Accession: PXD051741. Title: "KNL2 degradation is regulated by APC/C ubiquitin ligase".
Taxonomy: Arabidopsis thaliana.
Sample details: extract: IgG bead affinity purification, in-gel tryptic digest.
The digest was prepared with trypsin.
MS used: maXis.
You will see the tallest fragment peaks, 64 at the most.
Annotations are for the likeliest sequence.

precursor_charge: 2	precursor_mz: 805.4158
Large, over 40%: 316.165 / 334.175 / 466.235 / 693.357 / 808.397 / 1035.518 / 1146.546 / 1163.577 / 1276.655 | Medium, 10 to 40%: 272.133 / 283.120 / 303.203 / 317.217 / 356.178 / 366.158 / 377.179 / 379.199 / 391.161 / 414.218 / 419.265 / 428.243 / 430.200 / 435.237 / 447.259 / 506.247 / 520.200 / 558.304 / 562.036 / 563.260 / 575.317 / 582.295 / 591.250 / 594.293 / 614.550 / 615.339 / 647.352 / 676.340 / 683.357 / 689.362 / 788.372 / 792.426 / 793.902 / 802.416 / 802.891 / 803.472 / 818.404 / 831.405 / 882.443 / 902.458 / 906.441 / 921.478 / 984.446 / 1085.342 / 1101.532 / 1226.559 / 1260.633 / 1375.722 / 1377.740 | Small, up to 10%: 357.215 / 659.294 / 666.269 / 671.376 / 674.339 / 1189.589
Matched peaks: y3 at 379.199; y4 at 466.235; y5 at 594.293; y6 at 693.357; y7 at 792.426; y8 at 921.478; y9 at 1035.518; y10 at 1163.577; y10 2+ at 582.295; y11 at 1276.655; y12 at 1375.722; b3 at 334.175; b4 at 447.259; b5 at 575.317; b6 at 689.362; b7 at 818.404; y6-NH3 at 676.340; y10-NH3 at 1146.546; b3-H2O at 316.165; a4 at 419.265
Proposed sequence: FSVLQNEVVQSTMK
Probability correct: 0.99
Runners-up: none close
Molecular formula: C70H116N18O23S | Calculated mass: 1608.8181 Da | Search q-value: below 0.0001 | Observed mass: 1608.817 Da | Residues whose order the peaks leave open: F1-S2, T12-K14